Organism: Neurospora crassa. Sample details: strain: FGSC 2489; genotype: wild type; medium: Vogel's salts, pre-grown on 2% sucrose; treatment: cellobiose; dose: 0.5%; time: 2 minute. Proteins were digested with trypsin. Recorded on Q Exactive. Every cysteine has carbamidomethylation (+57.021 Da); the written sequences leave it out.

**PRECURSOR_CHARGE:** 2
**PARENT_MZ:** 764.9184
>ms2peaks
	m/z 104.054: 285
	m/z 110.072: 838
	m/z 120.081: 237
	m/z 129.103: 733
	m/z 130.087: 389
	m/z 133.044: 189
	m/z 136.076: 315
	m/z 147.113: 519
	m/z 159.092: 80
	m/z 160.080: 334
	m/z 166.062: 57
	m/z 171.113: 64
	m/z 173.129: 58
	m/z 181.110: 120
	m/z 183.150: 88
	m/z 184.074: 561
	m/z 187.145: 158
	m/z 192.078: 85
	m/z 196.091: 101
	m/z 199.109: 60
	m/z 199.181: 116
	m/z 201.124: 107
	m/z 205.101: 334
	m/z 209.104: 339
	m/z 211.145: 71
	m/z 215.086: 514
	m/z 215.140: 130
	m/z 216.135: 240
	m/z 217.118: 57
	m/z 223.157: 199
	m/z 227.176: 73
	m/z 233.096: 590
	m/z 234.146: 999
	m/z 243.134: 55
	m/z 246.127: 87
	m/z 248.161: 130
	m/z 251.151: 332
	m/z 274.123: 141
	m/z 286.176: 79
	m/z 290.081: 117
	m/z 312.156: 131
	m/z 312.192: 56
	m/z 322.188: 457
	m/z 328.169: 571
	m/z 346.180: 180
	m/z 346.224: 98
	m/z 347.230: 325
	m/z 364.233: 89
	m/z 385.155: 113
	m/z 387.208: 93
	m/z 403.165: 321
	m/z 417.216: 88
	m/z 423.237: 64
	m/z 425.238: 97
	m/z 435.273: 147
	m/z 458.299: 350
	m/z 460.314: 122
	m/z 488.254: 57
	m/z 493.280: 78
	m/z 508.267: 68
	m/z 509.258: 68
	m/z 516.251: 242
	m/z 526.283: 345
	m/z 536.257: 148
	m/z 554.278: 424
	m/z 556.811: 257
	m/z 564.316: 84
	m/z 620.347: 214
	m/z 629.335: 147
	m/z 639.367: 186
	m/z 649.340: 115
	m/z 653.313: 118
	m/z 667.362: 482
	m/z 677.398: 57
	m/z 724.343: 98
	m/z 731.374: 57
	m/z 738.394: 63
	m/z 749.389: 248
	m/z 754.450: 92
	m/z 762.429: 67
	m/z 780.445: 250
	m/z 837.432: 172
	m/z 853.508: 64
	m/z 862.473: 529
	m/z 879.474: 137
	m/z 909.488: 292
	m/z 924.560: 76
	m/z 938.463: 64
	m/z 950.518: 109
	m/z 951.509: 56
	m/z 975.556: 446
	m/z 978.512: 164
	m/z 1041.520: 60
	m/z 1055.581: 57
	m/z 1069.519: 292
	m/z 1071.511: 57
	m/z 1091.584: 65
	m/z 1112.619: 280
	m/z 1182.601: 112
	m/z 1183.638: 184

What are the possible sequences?
MTIAHLIECLLSK
How sure: 99%

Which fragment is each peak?
M immonium (104.054), H immonium (110.072), y(1)-H2O (129.103), y(1)-NH3 (130.087), C(cam) immonium (133.044), y(1) (147.113), int. LS-CO (173.129), int. AH-CO (181.110), int. TI-CO (187.145), int. LI-CO (199.181), int. LS (201.124), a(2) (205.101), int. AH (209.104), b(2)-H2O (215.086), int. TI (215.140), y(2)-H2O (216.135), y(2)-NH3 (217.118), int. HL-CO (223.157), int. LI (227.176), b(2) (233.096), y(2) (234.146), int. IE (243.134), int. CL-CO (246.127), int. HL (251.151), int. CL (274.123), int. TIA (286.176), int. EC (290.081), int. IAH (322.188), b(3)-H2O (328.169), b(3) (346.180), y(3) (347.230), int. HLI (364.233), int. IEC-H2O (385.155), int. CLL (387.208), int. IEC (403.165), b(4) (417.216), int. TIAH (423.237), int. IAHL (435.273), y(4) (460.314), int. HLIE (493.280), int. LIEC (516.251), a(5) (526.283), b(5) (554.278), y(9)++ (556.811), y(5) (620.347), a(6) (639.367), b(6) (667.362), y(6)-H2O (731.374), y(6) (749.389), b(7)-H2O (762.429), b(7) (780.445), y(7) (862.473), b(8) (909.488), y(8) (975.556), a(9) (1041.520), b(9) (1069.519), y(9) (1112.619), b(10) (1182.601)

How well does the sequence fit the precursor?
The expected m/z is 764.9149, making the error +4.5 ppm.

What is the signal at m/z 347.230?
The ion y(3) gives the peak at m/z 347.230; it corresponds to the last 3 residues (LSK), charge 1+.